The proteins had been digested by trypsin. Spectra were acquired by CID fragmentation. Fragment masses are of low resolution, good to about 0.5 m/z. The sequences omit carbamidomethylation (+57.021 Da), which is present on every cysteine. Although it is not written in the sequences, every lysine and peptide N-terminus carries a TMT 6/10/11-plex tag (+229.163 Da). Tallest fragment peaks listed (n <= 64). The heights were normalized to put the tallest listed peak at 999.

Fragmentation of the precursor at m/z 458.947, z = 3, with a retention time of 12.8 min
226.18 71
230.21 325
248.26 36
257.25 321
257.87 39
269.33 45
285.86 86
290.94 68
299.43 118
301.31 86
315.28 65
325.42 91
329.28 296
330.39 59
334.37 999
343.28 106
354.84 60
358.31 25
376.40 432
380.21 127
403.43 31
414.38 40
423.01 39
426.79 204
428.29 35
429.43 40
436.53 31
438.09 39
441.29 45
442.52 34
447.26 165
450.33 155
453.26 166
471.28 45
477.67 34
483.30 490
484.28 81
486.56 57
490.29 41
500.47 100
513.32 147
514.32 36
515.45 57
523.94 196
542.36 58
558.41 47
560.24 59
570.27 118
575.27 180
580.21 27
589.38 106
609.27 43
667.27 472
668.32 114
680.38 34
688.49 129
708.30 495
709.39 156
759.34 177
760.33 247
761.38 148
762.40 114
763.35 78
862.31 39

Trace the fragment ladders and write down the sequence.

The precursor is at m/z 458.947, its charge is 3+, and its neutral mass is 1373.819 Da.

y ions read from the C-terminal end; the starting point is water plus a proton (19.018):
y1 376.40: +357.38 = K(+229.16)
y2 513.32: +136.92 = H
y3 570.27: +56.95 = G
y4 667.27: +97.00 = P
Gap from the last y ion to MH+: 707.56 = an open gap

b series (read from the N-terminus; start 1.007, a proton):
b1 329.28: +328.27 = V with the terminal +229.16
b3 483.30: +154.02 = a gap, perhaps G + P
b4 580.21: +96.91 = P
b5 708.30: +128.09 = Q

Partial sequence: V<154.02>PQPGHK.

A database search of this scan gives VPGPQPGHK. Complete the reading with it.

154.02: PG, 154.074 by calculation
Whole peptide: calculated 1373.819 Da, measured 1373.819.

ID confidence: confident, 99%
Peak assignments: 257.25 = y2++; 285.86 = y3++; 301.31 = a1; 329.28 = b1; 334.37 = y4++; 354.84 = b5++; 376.40 = y1; 447.26 = y6++; 453.26 = p-H2O+++; 483.30 = b3; 484.28 = b3 13C; 500.47 = b8++; 513.32 = y2; 514.32 = y2 13C; 523.94 = y8++; 570.27 = y3; 580.21 = b4; 667.27 = y4; 668.32 = y4 13C; 708.30 = b5; 709.39 = b5 13C